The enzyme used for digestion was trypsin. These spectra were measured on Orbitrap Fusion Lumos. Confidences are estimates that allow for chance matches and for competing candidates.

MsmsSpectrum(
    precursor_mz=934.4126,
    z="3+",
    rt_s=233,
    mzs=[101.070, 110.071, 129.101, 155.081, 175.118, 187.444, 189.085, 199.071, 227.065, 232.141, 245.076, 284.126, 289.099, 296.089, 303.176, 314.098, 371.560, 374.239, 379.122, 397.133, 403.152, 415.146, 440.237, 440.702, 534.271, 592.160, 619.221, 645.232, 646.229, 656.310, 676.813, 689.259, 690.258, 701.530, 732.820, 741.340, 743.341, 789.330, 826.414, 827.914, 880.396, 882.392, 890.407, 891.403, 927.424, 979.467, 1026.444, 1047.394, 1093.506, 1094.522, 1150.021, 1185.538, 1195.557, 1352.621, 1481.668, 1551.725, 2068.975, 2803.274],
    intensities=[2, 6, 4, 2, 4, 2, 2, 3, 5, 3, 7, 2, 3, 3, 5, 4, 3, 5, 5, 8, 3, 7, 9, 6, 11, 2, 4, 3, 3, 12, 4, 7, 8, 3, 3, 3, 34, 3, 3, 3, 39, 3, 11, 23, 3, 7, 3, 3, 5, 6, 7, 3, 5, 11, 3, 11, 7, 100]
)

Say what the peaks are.
y(8) at 880.396, y(7) at 743.341, y(6) at 656.310, y(13) at 1352.621, y(15) at 1551.725, y(4) at 440.237, y(9) at 979.467, b(2) at 245.076, b(4)-H2O at 415.146, y(8)++ at 440.702, H immonium at 110.071, y(10) at 1093.506, y(3) at 303.176, b(2)-H2O at 227.065, b(3)-H2O at 314.098, b(6) at 619.221, y(1) at 175.118, y(13)++ at 676.813, y(2) at 232.141, int(ST) at 189.085, Q immonium at 101.070

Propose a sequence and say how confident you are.
EDSTADDSKDSVAQGTTNVHSSEHAGR
Reliability: high

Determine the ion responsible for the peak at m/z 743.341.
m/z: 743.341 | Ion: y(7) | Description: the last 7 residues (SSEHAGR), charge 1+

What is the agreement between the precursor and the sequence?
m/z calculated: 934.4117. Resulting error: +1.0 ppm.

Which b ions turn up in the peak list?
b2 and b6.